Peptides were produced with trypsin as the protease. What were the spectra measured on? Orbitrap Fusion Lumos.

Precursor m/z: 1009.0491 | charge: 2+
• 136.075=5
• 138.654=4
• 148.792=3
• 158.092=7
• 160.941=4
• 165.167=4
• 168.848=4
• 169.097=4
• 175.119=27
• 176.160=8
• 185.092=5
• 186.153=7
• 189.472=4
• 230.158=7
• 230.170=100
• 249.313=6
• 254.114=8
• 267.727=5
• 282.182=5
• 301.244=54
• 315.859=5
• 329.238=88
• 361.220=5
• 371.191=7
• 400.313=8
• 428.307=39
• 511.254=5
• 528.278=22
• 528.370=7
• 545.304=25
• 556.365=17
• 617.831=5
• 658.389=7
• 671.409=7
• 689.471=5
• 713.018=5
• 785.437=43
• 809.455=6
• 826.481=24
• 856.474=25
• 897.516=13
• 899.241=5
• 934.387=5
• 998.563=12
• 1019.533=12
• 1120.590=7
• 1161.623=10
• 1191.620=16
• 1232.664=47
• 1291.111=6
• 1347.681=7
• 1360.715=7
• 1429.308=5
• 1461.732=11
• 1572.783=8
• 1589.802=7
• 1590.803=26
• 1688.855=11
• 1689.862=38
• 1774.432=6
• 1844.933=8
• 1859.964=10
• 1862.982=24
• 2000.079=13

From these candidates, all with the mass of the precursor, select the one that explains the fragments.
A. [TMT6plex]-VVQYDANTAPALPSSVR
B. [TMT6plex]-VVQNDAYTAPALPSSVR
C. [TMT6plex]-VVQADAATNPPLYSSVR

(B)
b and y ions matched to peaks: 16 for A, 21 for B and 8 for C.

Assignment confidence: firm, 99%
Explained peaks: Y immonium at 136.075, y1-NH3 at 158.092, internal-AP at 169.097, y1 at 175.119, internal-PS at 185.092, whole tag at 230.170, internal-PAL at 282.182, a1 at 301.244, b1 at 329.238, y3 at 361.220, internal-PSSV at 371.191, a2 at 400.313, b2 at 428.307, y5-NH3 at 528.278, a3 at 528.370, y5 at 545.304, b3 at 556.365, y6 at 658.389, b5 at 785.437, y8-NH3 at 809.455, y8 at 826.481, b6 at 856.474, y9 at 897.516, y10 at 998.563, b7 at 1019.533, b8 at 1120.590, y11 at 1161.623, b9 at 1191.620, y12 at 1232.664, y13 at 1347.681, y14 at 1461.732, y15 at 1589.802, y16 at 1688.855